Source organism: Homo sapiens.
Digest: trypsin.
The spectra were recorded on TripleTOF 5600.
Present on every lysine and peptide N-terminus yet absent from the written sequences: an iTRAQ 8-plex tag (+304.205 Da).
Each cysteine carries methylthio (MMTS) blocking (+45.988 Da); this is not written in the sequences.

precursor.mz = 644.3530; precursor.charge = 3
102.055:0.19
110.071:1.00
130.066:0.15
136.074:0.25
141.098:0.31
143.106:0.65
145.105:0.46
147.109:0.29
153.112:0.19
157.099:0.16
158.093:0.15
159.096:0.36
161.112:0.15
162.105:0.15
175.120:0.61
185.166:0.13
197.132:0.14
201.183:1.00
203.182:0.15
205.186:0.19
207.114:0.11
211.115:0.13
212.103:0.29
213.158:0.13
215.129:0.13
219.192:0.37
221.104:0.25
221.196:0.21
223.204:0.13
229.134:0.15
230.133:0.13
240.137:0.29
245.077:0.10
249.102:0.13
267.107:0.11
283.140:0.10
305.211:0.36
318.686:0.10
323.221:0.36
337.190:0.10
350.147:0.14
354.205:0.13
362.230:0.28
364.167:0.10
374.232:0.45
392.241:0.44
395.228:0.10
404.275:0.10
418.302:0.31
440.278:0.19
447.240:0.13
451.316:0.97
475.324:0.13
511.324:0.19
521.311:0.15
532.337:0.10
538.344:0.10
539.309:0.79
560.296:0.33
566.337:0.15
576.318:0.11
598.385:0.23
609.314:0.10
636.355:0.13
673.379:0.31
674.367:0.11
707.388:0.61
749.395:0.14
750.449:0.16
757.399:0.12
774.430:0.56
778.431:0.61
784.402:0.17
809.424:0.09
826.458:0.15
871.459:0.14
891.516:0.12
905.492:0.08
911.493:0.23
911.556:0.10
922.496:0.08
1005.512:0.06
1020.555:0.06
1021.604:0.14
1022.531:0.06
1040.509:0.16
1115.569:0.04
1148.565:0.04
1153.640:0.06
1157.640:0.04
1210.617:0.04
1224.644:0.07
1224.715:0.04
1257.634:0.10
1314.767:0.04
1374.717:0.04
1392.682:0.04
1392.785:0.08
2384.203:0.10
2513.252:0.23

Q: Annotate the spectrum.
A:
| m/z | ion |
|---|---|
| 110.071 | imm H |
| 539.309 | b2 |
| 778.431 | b5 |
| 175.120 | y1 |
| 707.388 | b4 |
| 774.430 | y6 |
| 392.241 | b1 |
| 305.211 | cleaved tag |
| 560.296 | y4 |
| 673.379 | y5 |
| 911.493 | y7 |
| 511.324 | a2 |
| 102.055 | imm E |
| 1040.509 | y8 |
| 521.311 | b2-H2O |
| 158.093 | y1-NH3 |
| 447.240 | y7-H2O++ |
| 636.355 | b3 |
| 891.516 | b6 |
| 757.399 | y6-NH3 |
| 337.190 | y5++ |
| 1224.644 | y10 |
| 1020.555 | b7 |
| 1022.531 | y8-H2O |
| 1157.640 | b8 |
| 1374.717 | y12-H2O |

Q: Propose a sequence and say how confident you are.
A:
1) SFPAAIEHTIQWAR, 99%

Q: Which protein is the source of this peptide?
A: Ubiquitin-like modifier-activating enzyme 6 (UBA6, A0AVT1), residues 629 to 642.

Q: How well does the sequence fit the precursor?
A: The m/z should be 644.3529 in theory, so the error is +0.2 ppm.

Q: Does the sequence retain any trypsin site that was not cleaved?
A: No missed sites.